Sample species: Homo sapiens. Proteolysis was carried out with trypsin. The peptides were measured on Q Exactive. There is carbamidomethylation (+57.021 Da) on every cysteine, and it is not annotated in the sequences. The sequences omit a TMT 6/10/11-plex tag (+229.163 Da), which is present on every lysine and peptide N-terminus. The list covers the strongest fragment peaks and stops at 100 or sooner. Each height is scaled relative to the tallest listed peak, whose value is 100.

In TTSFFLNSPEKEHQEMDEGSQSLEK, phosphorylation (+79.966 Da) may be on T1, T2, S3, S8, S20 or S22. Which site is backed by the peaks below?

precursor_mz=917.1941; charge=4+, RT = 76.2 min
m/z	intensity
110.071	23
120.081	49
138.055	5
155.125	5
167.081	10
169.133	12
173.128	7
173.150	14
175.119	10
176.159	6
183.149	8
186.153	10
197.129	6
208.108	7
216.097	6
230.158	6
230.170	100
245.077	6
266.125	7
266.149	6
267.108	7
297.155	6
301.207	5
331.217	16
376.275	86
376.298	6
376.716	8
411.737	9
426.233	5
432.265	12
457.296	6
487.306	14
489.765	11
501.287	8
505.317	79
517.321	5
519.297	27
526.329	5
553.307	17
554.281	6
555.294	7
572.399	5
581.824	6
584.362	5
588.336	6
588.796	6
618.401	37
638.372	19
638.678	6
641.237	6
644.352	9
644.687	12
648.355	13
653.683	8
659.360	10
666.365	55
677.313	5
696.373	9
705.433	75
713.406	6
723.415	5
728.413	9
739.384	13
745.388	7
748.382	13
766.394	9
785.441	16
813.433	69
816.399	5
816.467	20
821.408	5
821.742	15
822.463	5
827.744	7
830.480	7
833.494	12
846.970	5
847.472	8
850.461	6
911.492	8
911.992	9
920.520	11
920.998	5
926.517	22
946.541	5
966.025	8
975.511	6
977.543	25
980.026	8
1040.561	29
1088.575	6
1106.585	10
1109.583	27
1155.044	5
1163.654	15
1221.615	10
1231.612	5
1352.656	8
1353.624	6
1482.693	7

The peptide is TTSFFLNS[+79.9663]PEKEHQEMDEGSQSLEK; the site is S8. S8 accounts for b4 at 666.365, b5 at 813.433 and b7 at 1040.561, which S3 cannot do. What is seen for b4 at 666.365, b5 at 813.433 and b7 at 1040.561 fits S8 and does not fit T2. Ion evidence (b4 at 666.365, b5 at 813.433 and b7 at 1040.561) fits S8, not T1.

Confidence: almost certain
Annotation: {"376.275": "y1", "505.317": "y2", "618.401": "y3", "705.433": "y4", "833.494": "y5", "920.520": "y6", "977.543": "y7", "1106.585": "y8", "1221.615": "y9", "1352.656": "y10", "331.217": "b1", "432.265": "b2", "519.297": "b3", "666.365": "b4", "813.433": "b5", "926.517": "b6", "1040.561": "b7", "487.306": "y2-H2O", "816.467": "y5-NH3", "1088.575": "y8-H2O", "501.287": "b3-H2O", "648.355": "b4-H2O", "1109.583": "b8-H3PO4", "846.970": "b11-H3PO4++", "911.492": "b12-H3PO4++", "980.026": "b13-H3PO4++", "1231.612": "b17-H3PO4++", "638.372": "a4", "785.441": "a5", "216.097": "internal SQ", "245.077": "internal DE", "266.125": "internal HQ", "267.108": "internal EH", "584.362": "internal PEK", "713.406": "internal PEKE", "850.461": "internal PEKEH", "110.071": "imm H", "120.081": "imm F", "230.170": "cleaved tag", "847.472": "b11-H3PO4++ 13C", "911.992": "b12-H3PO4++ 13C"}